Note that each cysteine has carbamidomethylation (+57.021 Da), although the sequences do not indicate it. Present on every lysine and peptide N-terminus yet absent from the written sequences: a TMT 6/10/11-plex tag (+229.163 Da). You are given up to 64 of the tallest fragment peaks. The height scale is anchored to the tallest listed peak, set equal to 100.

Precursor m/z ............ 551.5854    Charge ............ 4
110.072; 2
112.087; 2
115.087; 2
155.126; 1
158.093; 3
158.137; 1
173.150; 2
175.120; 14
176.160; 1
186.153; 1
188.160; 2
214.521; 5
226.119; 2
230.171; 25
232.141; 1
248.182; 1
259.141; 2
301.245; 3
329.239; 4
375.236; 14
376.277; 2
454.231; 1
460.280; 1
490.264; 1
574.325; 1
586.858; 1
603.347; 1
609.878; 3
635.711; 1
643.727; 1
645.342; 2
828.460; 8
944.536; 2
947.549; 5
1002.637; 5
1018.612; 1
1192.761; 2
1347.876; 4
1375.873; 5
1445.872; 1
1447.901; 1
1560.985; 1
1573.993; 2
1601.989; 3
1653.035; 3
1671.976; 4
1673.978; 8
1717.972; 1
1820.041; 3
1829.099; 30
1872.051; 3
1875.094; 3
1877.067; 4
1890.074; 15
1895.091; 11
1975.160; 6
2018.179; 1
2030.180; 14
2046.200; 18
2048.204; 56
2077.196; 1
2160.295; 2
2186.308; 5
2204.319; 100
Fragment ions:
175.120,y(1)
375.236,y(3)
490.264,y(4)
603.347,y(5)
828.460,y(7)
1875.094,y(12)
329.239,b(1)
460.280,b(2)
574.325,b(3)
1018.612,b(5)
1375.873,b(6)
1829.099,b(10)
158.093,y(1)-NH3
259.141,y(2)-NH3
301.245,a(1)
1347.876,a(6)
454.231,internal PQLD
112.087,imm(R-NH3)
230.171,intact tag
Peptide: VMNSKKPQLDVTR
Confidence in the match: confident, 99%
Modifications: only the fixed ones; Chemical formula: C88[13C]12H174N23[15N]3O26S; Calculated monoisotopic mass: 2202.3127 Da; Precursor mass error: -0.1 ppm; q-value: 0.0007; Source protein: Ribosome biogenesis regulatory protein homolog (RRS1, Q15050); Position in protein: 274-286; Species: Homo sapiens; Observed mass: 2202.312 Da

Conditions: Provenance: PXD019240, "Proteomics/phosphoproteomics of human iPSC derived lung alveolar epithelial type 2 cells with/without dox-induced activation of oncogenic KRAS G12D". Organism(s): Homo sapiens. Recorded for this sample: strain: iPSC line with NKX2-1 GFP and SFTPC tdTomato reporters; material: iPSC-derived alveolar epithelial type 2 cells; genotype: doxycycline-inducible KRAS G12D in AAVS1; extract: whole proteome; tmt mix: doxycycline vs vehicle. Digestion protease: trypsin. Acquisition instrument: Q Exactive HF-X. Note that fragments of known charge are reported as if singly charged.